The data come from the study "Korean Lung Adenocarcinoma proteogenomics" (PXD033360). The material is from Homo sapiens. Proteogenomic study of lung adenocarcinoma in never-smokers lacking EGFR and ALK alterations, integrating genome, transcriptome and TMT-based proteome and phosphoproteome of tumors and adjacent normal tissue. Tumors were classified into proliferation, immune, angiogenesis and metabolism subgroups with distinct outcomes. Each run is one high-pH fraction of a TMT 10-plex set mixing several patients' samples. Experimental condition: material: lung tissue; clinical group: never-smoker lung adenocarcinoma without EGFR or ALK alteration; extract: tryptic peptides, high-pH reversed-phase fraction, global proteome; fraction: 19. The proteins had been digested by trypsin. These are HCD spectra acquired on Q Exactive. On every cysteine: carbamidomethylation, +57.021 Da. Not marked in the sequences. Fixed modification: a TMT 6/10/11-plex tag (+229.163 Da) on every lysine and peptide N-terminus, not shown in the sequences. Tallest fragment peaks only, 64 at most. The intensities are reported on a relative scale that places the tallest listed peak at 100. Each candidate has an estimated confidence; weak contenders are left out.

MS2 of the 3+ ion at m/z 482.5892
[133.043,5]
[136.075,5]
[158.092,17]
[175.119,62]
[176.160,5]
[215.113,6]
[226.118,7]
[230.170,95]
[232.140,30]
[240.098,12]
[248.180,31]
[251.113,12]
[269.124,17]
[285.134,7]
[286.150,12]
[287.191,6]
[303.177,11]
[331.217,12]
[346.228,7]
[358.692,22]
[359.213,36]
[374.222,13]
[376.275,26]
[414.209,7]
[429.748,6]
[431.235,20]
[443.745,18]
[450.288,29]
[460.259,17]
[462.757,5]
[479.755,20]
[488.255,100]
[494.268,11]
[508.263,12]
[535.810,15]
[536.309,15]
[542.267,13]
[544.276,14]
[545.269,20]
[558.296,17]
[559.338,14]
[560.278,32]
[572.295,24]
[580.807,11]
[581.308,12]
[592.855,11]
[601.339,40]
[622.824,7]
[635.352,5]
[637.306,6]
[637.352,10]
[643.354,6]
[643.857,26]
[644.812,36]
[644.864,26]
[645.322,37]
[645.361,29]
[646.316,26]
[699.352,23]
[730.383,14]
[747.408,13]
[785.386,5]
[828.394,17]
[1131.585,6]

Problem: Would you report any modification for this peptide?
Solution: None to report.

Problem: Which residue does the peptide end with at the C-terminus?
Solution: Arginine (R).

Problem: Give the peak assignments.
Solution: 175.119 (y1) | 303.177 (y2) | 431.235 (y3) | 560.278 (y4) | 358.692 (y5^2) | 479.755 (y7^2) | 544.276 (y8^2) | 359.213 (b1) | 488.255 (b2) | 601.339 (b3) | 730.383 (b4) | 443.745 (b5^2) | 508.263 (b6^2) | 572.295 (b7^2) | 158.092 (y1-NH3) | 286.150 (y2-NH3) | 414.209 (y3-NH3) | 542.267 (y4-H2O) | 699.352 (y5-NH3) | 828.394 (y6-NH3) | 331.217 (a1) | 460.259 (a2) | 230.170 (intact tag)

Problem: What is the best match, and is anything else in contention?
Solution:
  EELEREQQR [99%]

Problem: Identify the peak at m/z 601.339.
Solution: The ion at m/z 601.339 is b3, corresponding to the first 3 residues (EEL), charge 1+.